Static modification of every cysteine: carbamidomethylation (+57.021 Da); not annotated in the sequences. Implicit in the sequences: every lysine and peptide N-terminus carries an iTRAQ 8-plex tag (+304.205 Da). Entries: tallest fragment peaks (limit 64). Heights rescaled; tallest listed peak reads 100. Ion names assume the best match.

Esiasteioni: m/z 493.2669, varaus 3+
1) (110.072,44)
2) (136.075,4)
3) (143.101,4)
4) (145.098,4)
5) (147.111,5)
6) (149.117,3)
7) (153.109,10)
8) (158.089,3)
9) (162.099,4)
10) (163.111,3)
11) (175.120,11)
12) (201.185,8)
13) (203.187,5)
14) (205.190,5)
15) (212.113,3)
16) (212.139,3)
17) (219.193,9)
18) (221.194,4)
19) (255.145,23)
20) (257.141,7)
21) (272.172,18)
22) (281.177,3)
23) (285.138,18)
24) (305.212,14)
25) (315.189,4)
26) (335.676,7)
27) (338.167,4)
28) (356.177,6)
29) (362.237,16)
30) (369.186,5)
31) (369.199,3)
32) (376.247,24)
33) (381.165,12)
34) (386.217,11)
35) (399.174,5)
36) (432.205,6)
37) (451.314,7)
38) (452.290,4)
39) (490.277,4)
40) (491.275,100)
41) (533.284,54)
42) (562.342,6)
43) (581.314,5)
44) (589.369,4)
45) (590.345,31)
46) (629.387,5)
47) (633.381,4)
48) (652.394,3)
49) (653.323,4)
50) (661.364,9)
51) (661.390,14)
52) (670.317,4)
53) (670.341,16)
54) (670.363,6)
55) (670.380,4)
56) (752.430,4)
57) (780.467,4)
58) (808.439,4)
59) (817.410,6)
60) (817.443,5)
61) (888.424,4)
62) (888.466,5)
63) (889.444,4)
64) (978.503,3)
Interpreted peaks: [(175.120, "y1 +R"), (272.172, "y2 +P"), (386.217, "y3 +N"), (533.284, "y4 +F"), (670.341, "y5 +H"), (335.676, "y5^2"), (817.410, "y6 +F"), (376.247, "b1 +A"), (491.275, "b2 +D"), (590.345, "b3 +V"), (661.390, "b4 +A"), (808.439, "b5 +F"), (255.145, "y2-NH3"), (369.186, "y3-NH3"), (653.323, "y5-NH3"), (562.342, "a3"), (432.205, "int FHF"), (110.072, "immonium H"), (305.212, "intact tag")]
Hits:
#1 ADVAFHFNPR (confidence 99%)
Mods: only the fixed ones
Protein: Galectin (LGALS8, A0ABI7XJ11)
Organism: Felis catus
Measured neutral mass: 1476.779 Da

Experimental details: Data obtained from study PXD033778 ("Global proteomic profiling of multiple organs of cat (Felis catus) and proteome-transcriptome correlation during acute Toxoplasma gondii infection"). Organism: Felis catus. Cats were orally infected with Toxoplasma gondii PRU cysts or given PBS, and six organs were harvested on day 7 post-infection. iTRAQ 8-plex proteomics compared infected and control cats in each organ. Recorded for this sample: time: 7 days post-infection. Digestion enzyme: trypsin. Acquired on TripleTOF 5600.